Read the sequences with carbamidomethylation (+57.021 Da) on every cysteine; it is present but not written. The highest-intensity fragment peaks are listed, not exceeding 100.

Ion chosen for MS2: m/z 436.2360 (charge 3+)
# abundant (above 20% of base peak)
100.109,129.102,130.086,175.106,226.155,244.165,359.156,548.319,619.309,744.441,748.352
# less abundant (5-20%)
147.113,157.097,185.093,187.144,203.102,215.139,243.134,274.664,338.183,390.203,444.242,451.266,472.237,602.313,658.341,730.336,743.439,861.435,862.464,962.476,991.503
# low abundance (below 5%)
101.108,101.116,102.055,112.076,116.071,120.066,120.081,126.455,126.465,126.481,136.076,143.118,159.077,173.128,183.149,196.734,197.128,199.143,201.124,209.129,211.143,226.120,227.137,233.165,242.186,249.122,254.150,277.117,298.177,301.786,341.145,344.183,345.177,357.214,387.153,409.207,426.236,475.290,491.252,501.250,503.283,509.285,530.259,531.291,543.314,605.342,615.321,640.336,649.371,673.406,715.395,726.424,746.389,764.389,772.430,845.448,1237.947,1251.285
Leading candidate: DKTVVDTPLYR
Confidence: 90%
PTMs: none; Chemical formula: C58H95N15O19; Share of listed intensity explained: 14%; Bonds covered: 7 of 10; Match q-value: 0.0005; Protein match: LEO1 protein (SMACR_04593, A0A8S9A1F7); Location: 72-82; Species: Sordaria macrospora; Order not fixed by the main ion series: D1-T3, Y10-R11
What each peak is: y2 at 338.183, y3 at 451.266, y4 at 548.319, y4 2+ at 274.664, y5 at 649.371, y6 at 764.389, b3 at 345.177, b4 at 444.242, b5 at 543.314, b6 at 658.341, y4-NH3 at 531.291, y6-H2O at 746.389, y7-H2O at 845.448, b2-H2O at 226.120, b4-H2O at 426.236, b6-H2O at 640.336, Imm-K at 101.108, Imm-Y at 136.076

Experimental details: The sample derives from Sordaria macrospora. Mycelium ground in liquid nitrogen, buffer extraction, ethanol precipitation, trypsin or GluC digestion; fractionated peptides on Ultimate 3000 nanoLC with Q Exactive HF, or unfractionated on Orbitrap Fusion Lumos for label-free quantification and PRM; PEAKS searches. Experimental condition: strain: R19027 (wild type); genotype: wild type; genome: PRJNA391581; material: mycelium; time: 7 days; medium: BMM liquid medium; method: trypsin digestion, pH 8. Digestion of the proteins employed trypsin.